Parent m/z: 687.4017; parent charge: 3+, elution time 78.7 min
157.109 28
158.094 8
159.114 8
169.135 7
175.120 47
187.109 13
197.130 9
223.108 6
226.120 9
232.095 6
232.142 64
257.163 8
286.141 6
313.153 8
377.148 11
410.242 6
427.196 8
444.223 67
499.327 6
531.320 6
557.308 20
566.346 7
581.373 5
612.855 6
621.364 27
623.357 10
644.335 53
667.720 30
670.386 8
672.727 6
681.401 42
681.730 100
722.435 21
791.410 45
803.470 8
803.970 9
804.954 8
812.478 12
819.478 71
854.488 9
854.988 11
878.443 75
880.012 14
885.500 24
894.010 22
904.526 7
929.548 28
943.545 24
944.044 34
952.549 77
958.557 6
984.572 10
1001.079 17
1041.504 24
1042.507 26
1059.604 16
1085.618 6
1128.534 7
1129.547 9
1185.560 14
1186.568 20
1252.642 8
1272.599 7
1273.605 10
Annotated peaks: y1-H2O = 157.11 | y1-NH3 = 158.09 | int(PV-CO) = 169.14 | y1 = 175.12 | int(PV) = 197.13 | y2-NH3 = 257.16 | y7++ = 410.24 | b5 = 566.35 | b11-NH3++ = 612.86 | b11++ = 621.36 | y5 = 623.36 | precursor-H2O+++ = 681.40 | precursor-NH3+++ = 681.73 | b7 = 722.44 | b15-H2O++ = 803.47 | b15-NH3++ = 803.97 | y14++ = 804.95 | b15++ = 812.48 | y7 = 819.48 | y15++ = 854.49 | y15++ iso1 = 854.99 | b8 = 885.50 | b16++ = 894.01 | b17++ = 943.55 | y17-NH3++ = 944.04 | y17++ = 952.55 | y8-NH3 = 958.56 | b9 = 984.57 | y9-NH3 = 1059.60 | b10 = 1085.62
Best hit: RPVVNVGYVTRPVVSYVR
Estimated probability: 0.99
Modifications: none | Calculated mass: 2059.1691 Da | Explained intensity: 51% | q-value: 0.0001 | Protein match: Secreted protein, putative (IscW_ISCW005153, B7PGH5) | Residues: 62-79 | Measured neutral mass: 2059.183 Da | Stretches of unproven order: P2-V3, V6-G7, P12-V13, V14-S15
Likely co-fragmented peptide: VSGSYSFSLPDGR/2 at m/z 686.34, with b2 = 187.11 | y2 = 232.14 | y4 = 444.22 | y5 = 557.31 | y7 = 791.41 | y8 = 878.44 | y9 = 1041.50 | y10 = 1128.53 | y11 = 1185.56 | y12 = 1272.60

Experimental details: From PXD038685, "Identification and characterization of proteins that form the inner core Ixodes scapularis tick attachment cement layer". Organisms in this study: Ixodes scapularis and Oryctolagus cuniculus. Recorded for this sample: extract: urea protein extract, trypsin digest. Digestion protease: trypsin. Spectrometer: Q Exactive HF.